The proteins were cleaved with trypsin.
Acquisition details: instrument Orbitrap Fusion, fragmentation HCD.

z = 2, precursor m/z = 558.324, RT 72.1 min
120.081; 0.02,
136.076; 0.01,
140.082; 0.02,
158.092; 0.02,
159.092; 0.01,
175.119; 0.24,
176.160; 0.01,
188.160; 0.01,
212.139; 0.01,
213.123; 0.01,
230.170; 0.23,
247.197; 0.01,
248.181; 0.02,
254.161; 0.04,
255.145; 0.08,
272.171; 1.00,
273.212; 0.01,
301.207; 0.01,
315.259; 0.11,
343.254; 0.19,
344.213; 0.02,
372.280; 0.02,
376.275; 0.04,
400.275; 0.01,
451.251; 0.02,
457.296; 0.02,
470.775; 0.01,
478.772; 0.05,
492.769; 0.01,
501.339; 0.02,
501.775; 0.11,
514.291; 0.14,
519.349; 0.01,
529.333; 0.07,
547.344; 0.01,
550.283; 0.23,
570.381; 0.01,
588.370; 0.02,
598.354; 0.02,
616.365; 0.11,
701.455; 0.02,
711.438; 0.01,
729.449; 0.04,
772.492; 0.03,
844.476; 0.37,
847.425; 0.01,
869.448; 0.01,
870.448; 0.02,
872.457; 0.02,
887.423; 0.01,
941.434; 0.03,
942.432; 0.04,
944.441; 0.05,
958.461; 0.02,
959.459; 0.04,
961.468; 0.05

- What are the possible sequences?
  #1 (+229.16)-IWSIDPR 0.95

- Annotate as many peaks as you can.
  272.17 y2 | 844.48 b5 | 175.12 y1 | 230.17 cleaved tag | 343.25 b1 | 315.26 a1 | 616.37 b3 | 255.15 y2-17 | 529.33 b2 | 254.16 y2-18 | 729.45 b4 | 158.09 y1-17 | 701.46 a4 | 588.37 a3 | 501.34 a2 | 598.35 b3-18 | 711.44 b4-18 | 159.09 imm(W)

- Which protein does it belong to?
  Phenoloxidase-activating factor 2 (Sph35, Q86PE8), residues 396 to 402.

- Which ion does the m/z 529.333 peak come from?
  The peak at m/z 529.333 is assigned to b2, which represents the first 2 residues (IW), charge 1+.

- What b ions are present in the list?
  b1, b2, b3, b4 and b5.